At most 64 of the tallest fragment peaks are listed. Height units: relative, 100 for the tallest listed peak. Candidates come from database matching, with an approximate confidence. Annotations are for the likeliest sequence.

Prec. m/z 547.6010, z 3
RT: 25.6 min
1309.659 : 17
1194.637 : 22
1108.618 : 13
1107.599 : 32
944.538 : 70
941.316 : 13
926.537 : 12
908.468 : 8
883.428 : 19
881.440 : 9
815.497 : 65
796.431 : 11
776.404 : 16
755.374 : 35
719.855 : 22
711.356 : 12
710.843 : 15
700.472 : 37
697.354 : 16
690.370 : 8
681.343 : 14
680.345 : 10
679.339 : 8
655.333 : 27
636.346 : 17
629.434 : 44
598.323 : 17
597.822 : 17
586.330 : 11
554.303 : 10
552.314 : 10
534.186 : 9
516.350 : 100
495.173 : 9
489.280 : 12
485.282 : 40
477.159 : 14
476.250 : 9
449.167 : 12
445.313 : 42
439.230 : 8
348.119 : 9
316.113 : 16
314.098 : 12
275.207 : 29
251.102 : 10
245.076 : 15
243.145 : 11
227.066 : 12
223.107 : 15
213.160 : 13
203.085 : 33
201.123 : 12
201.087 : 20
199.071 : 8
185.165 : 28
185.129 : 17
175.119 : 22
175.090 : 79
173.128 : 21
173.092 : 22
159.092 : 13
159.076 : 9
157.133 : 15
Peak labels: 275.207 -> y2 | 445.313 -> y4 | 516.350 -> y5 | 629.434 -> y6 | 700.472 -> y7 | 815.497 -> y8 | 944.538 -> y9 | 1107.599 -> y10 | 554.303 -> y10 2+ | 1194.637 -> y11 | 597.822 -> y11 2+ | 1309.659 -> y12 | 655.333 -> y12 2+ | 719.855 -> y13 2+ | 755.374 -> y14 2+ | 203.085 -> b2 | 534.186 -> b5 | 941.316 -> b8 | 926.537 -> y9-H2O | 710.843 -> y13-H2O 2+ | 175.090 -> a2 | 157.133 -> int(AI-CO) | 173.092 -> int(AE-CO) | 185.129 -> int(AI) | 201.087 -> int(AE) | 223.107 -> int(SY-CO) | 227.066 -> int(ED-H2O) | 245.076 -> int(ED) | 251.102 -> int(SY) | 316.113 -> int(AED) | 495.173 -> int(EDSY) | 598.323 -> y11 2+ iso1
Top candidate: MAEDSYEDAIAGLKK 0.99
Mods: none
Calculated monoisotopic mass: 1639.7763 Da
Mass error: +2.9 ppm
Bond coverage: 12 of 14
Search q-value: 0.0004
Protein match: Carbonic anhydrase (LOC104249330, A0A1U7YXZ6)
Protein positions: 24-38
Observed mass: 1639.781 Da
Residues the ladder does not order: G12-L13

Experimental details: Taxonomy: Nicotiana benthamiana. Sample conditions: material: leaf; treatment: AZD-8055 (TOR inhibitor); dose: 10 µM. Digestion of the proteins employed trypsin. Which instrument and fragmentation? Q Exactive and HCD.